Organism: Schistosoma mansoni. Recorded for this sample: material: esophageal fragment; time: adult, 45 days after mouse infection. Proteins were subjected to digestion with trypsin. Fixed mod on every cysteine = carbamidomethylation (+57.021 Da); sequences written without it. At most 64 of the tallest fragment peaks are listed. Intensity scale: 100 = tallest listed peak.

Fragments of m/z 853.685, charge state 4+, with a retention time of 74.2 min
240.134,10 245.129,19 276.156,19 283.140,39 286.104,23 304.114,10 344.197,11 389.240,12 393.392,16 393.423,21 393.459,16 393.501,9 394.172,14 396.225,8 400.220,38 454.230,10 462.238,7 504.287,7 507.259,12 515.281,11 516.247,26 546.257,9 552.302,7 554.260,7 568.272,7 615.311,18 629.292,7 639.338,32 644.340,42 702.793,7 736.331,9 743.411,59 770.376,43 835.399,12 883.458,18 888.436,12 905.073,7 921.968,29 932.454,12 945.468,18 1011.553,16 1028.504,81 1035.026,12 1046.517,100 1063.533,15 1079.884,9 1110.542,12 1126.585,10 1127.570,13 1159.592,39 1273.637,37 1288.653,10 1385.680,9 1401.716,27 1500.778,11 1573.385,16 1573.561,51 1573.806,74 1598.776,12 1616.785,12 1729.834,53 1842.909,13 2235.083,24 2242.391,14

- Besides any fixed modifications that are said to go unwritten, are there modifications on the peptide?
  Negative.

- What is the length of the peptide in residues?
  Length: 30 residues.

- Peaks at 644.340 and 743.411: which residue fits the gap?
  Between the peaks lies a gap of 99.071, matching valine (V), for which the residue mass is 99.068.

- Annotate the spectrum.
  y2 = 276.16, y3 = 389.24, y4 = 552.30, y5 = 639.34, y6 = 770.38, y7 = 883.46, y8 = 1011.55, y9 = 1126.59, y10 = 1273.64, y11 = 1401.72, y12 = 1500.78, y14 = 1729.83, y15(2+) = 921.97, b4 = 400.22, b6 = 644.34, b7 = 743.41, b9 = 945.47, b10 = 1046.52, b11 = 1159.59, b5-H2O(2+) = 240.13, b10-H2O = 1028.50, internal PF = 245.13, internal QGP = 283.14, internal SDT-H2O = 286.10, internal SDT = 304.11, internal PFV = 344.20, internal IQGP = 396.23, internal PQID = 454.23, internal PFVSD = 546.26, internal PQIDN = 568.27

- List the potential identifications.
  KVGDPFVSDTIQGPQIDNVQFDKIMSYIEK
Confidence in the match: confident, 99%

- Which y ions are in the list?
  y2, y3, y4, y5, y6, y7, y8, y9, y10, y11, y12, y14 and y15.